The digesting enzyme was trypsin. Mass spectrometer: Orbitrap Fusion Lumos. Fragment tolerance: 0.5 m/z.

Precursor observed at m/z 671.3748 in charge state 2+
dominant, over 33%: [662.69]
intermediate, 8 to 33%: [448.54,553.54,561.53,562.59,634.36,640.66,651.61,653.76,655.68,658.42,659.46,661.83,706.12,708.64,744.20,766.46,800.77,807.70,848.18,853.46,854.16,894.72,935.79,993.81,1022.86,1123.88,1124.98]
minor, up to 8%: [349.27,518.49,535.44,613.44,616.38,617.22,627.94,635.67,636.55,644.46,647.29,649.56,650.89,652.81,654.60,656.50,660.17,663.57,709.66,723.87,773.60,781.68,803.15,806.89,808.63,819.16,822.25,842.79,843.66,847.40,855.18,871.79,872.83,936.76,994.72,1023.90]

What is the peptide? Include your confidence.
FATSQVFIVTTK
Match probability: 99%
Next best: none close

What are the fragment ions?
mz,ion
448.54,y4
518.49,b5-NH3
535.44,b5
553.54,y10-H2O^2
561.53,y5
562.59,y10^2
662.69,prec-H2O^2
708.64,y6
709.66,y6 13C
781.68,b7
807.70,y7
808.63,y7 13C
894.72,b8
935.79,y8
936.76,y8 13C
993.81,b9
994.72,b9 13C
1022.86,y9
1023.90,y9 13C
1123.88,y10
1124.98,y10 13C

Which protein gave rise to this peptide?
Uncharacterized protein (SELMODRAFT_90693, D8RDL4), residues 154 to 165.

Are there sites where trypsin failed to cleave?
None.

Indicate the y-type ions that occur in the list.
y4, y5, y6, y7, y8, y9 and y10.